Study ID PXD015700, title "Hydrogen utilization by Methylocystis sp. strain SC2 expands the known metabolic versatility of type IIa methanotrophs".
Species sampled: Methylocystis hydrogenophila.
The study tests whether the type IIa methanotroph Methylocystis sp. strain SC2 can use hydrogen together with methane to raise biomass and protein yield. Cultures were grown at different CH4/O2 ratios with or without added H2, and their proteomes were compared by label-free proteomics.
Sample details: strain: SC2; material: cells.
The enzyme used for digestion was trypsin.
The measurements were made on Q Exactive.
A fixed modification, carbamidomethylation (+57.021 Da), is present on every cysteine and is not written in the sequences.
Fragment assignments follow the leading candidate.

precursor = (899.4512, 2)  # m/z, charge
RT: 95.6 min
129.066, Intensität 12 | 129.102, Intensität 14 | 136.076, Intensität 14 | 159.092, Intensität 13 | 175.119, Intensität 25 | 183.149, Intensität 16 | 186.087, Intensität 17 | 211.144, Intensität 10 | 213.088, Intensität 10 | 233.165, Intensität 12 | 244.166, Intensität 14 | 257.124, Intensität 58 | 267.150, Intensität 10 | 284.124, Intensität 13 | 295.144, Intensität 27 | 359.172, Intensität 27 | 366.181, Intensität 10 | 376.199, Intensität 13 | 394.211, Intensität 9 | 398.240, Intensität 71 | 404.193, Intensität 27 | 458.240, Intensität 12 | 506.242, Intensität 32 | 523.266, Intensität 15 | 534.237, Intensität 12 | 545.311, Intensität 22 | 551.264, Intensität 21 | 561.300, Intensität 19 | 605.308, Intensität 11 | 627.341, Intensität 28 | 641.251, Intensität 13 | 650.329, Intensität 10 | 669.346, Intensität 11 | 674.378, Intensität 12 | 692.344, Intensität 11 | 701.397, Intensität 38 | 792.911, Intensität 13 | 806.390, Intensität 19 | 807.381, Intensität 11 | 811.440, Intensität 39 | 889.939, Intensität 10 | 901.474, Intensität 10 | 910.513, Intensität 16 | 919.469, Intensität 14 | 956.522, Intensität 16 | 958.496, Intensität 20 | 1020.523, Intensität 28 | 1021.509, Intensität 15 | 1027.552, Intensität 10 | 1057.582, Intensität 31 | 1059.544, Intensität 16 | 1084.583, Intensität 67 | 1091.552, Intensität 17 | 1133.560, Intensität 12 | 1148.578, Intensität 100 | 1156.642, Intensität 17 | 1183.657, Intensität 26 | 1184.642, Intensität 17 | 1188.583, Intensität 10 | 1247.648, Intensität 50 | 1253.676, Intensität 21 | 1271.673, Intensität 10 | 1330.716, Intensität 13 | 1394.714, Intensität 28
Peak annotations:
244.166 → y2
398.240 → y4
561.300 → y5
692.344 → y6
806.390 → y7
919.469 → y8
1020.523 → y9
1091.552 → y10
1148.578 → y11
1247.648 → y12
1394.714 → y13
129.066 → b2
257.124 → b3
404.193 → b4
551.264 → b5
650.329 → b6
129.102 → y1-H2O
534.237 → b5-NH3
376.199 → a4
523.266 → a5
394.211 → int. FFV
136.076 → Imm-Y
Suggested sequence: AGQFFVGATLNMYPGPK
Confidence in the match: 90%
Chemical formula: C84H124N20O22S
Theoretical neutral mass: 1796.8920 Da
Precursor mass error: -2.3 ppm
Intensity explained: 43%
Backbone bonds with an ion: 13 of 16
Order not shown by the fragments: A1-G2, P14-G15, P16-K17